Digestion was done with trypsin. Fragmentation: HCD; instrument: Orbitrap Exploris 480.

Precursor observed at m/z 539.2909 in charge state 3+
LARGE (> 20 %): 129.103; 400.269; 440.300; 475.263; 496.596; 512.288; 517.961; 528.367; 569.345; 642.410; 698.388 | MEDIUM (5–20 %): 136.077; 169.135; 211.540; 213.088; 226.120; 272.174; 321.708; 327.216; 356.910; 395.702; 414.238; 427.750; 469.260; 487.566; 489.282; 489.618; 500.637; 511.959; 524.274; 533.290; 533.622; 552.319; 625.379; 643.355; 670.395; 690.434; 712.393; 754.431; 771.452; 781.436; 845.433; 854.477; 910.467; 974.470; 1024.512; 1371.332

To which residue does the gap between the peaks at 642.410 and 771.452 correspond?
The residue matching the gap of 129.042 is glutamate (E), residue mass 129.043.

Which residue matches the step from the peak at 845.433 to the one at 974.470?
gap=129.037; residue=glutamate (E); residue mass=129.043

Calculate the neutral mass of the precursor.
(m/z − 1.00728) × 3 = 1614.851 Da.

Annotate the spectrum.
y3 +PRK = 400.269, y4 +K = 528.367, y5 +N = 642.410, y5(2+) = 321.708, y6 +E = 771.452, y8(2+) +EM(ox) = 524.274, b3 +RVA = 327.216, b4 +L = 440.300, b5 +E = 569.345, b6 +E = 698.388, b7 +M(ox) = 845.433, b8 +E = 974.470, y1-H2O = 129.103, y5-NH3 = 625.379, y6-NH3 = 754.431, b5-NH3 = 552.319, b8-CH4SO = 910.467, b9-CH4SO = 1024.512, a6 = 670.395, precursor-CH4SO(3+) = 517.961, precursor-H2O(3+) = 533.290, precursor-NH3(3+) = 533.622

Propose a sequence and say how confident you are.
RVALEEM(ox)ENKPRK [secure]

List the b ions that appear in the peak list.
b3, b4, b5, b6, b7 and b8.

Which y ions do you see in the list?
y3, y4, y5, y6 and y8.

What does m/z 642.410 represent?
That's y5 at m/z 642.410, in other words the last 5 residues (NKPRK), charge 1+.

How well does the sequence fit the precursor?
The calculated m/z equals 539.2910; accordingly, the error equals -0.2 ppm.